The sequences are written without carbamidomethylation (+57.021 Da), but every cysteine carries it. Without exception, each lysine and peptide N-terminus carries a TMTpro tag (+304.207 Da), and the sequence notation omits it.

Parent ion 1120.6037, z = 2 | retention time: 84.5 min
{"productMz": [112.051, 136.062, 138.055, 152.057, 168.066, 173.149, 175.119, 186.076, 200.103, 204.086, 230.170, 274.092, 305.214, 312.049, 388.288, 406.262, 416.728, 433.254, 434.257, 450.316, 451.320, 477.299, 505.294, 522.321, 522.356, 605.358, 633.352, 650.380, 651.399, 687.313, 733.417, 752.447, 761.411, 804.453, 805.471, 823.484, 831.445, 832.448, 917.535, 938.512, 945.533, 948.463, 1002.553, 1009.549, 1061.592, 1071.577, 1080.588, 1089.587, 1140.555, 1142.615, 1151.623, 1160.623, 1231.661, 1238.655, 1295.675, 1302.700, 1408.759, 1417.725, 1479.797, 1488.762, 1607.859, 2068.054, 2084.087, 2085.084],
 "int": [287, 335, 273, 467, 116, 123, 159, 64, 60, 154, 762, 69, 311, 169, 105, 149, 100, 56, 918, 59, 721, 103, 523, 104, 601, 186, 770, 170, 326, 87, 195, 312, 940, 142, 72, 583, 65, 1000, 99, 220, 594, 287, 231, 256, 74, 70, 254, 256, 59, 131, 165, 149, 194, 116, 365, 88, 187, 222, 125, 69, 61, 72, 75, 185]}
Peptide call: EAQQALGSAAADATEAK - high
Modifications: only the fixed ones
Formula: C82[13C]14H160N22[15N]4O34
Monoisotopic mass: 2239.1941 Da
Mass error: -0.6 ppm
Protein: Laminin subunit gamma-1 (LAMC1, P11047)
Protein positions: 1407-1423
Organism: Homo sapiens
Neutral mass: 2239.193 Da
Peak assignments: {"200.103": "int. AQ", "305.214": "intact tag", "406.262": "a1", "434.257": "b1", "451.320": "y1", "477.299": "a2", "505.294": "b2", "522.356": "y2", "605.358": "a3", "633.352": "b3", "651.399": "y3", "733.417": "a4", "752.447": "y4", "761.411": "b4", "804.453": "a5", "805.471": "y5-H2O", "823.484": "y5", "832.448": "b5", "917.535": "a6", "938.512": "y6", "945.533": "b6", "1002.553": "b7", "1009.549": "y7", "1061.592": "a8", "1071.577": "b8-H2O", "1080.588": "y8", "1089.587": "b8", "1142.615": "b9-H2O", "1151.623": "y9", "1160.623": "b9", "1231.661": "b10", "1238.655": "y10", "1295.675": "y11", "1302.700": "b11", "1408.759": "y12", "1417.725": "b12", "1479.797": "y13", "1488.762": "b13", "1607.859": "y14"}

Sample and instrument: Organism of origin: Homo sapiens. Protease: trypsin. Measured on Orbitrap Exploris 480 (HCD).